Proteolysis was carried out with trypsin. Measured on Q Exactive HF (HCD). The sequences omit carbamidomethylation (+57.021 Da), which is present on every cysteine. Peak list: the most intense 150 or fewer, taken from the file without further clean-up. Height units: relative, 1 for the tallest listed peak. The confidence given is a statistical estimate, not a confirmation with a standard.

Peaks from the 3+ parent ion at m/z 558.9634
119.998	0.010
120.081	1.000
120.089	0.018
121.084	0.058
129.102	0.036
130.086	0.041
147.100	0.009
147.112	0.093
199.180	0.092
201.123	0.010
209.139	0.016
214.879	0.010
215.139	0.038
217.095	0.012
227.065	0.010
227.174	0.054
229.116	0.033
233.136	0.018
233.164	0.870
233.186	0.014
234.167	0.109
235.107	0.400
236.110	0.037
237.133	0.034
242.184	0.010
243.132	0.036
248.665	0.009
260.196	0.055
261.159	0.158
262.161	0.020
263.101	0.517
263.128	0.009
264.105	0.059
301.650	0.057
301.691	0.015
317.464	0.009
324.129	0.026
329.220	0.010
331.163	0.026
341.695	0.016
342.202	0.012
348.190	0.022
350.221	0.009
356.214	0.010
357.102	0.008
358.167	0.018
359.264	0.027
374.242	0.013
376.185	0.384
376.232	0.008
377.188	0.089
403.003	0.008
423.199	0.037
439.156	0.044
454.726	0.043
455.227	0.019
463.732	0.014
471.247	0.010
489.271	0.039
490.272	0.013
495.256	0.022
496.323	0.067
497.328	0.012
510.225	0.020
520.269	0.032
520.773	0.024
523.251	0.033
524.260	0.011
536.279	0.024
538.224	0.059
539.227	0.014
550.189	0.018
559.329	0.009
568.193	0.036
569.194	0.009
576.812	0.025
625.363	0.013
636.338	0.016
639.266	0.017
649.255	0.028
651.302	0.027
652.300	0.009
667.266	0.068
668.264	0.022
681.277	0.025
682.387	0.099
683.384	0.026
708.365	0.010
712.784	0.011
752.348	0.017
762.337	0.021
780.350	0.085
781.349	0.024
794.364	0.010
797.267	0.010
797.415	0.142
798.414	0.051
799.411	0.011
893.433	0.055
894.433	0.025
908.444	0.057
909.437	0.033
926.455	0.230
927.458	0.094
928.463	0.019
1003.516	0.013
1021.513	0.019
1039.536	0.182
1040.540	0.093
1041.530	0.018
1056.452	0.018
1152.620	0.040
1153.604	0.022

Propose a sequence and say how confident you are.
FIDFLLEDGEHVIK
ID confidence: very high, 99%

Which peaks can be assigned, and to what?
Imm-F: 120.081
a2: 233.164
int. DF: 263.101
int. DF-28: 235.107
b3: 376.185
y8: 926.455
y9: 1039.536
b2: 261.159
y7: 797.415
a2 M+1: 234.167
y6: 682.387
y8 M+1: 927.458
y1: 147.112
y9 M+1: 1040.540
int. LL-28: 199.180
b3 M+1: 377.188
y4: 496.323
int. DF M+1: 264.105
Imm-F M+1: 121.084
y8-18: 908.444
y2: 260.196
int. LL: 227.174
y7 M+1: 798.414
int. DGEH: 439.156
y8-18^2: 454.726
y1-17: 130.086
y10: 1152.620
int. IDFL: 489.271
int. LE-28: 215.139
int. GEHV: 423.199
int. DF-28 M+1: 236.110
y1-18: 129.102
int. LE: 243.132
int. HV: 237.133
b4: 523.251
int. ID: 229.116
y9^2: 520.269
y3: 359.264
y6 M+1: 683.384
int. GEH: 324.129
y10^2: 576.812
y9^2 M+1: 520.773
a4: 495.256
a3: 348.190
b2 M+1: 262.161
y8 M+2: 928.463
y8-18^2 M+1: 455.227
b5: 636.338
int. HV-28: 209.139
y6^2: 341.695
y8^2: 463.732
int. FLL: 374.242
int. IDFL M+1: 490.272
y5: 625.363
y4 M+1: 497.328
b4 M+1: 524.260
y7 M+2: 799.411
int. ID-28: 201.123
int. LLE: 356.214
y2-18: 242.184
y4^2: 248.665

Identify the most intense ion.
The peak at m/z 120.081 belongs to Imm-F, i.e. the immonium ion of phenylalanine.

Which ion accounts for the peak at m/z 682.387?
What appears at m/z 682.387 is y6, namely the last 6 residues (GEHVIK), charge 1+.

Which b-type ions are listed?
b2, b3, b4 and b5.